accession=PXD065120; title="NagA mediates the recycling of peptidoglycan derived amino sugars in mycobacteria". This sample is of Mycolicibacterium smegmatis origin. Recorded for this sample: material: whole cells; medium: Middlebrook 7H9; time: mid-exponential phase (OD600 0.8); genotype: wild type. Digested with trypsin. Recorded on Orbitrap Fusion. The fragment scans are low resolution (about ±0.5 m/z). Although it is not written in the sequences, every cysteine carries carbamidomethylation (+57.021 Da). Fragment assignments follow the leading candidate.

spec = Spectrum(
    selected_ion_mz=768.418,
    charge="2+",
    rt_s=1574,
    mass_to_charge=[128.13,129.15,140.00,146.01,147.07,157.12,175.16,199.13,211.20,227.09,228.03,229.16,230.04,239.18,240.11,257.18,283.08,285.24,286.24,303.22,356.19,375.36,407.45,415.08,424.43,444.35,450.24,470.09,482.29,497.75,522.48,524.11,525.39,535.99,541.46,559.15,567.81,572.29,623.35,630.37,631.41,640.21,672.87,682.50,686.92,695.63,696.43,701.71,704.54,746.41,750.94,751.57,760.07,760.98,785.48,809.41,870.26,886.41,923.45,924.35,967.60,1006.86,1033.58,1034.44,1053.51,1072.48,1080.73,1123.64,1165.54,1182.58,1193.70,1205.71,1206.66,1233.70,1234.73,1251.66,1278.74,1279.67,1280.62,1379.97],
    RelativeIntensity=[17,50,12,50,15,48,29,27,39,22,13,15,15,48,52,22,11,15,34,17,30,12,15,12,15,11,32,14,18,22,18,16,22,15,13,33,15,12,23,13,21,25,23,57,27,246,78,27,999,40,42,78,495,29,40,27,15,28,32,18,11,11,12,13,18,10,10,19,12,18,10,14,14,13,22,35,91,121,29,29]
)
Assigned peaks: no assignments
First choice: no confident match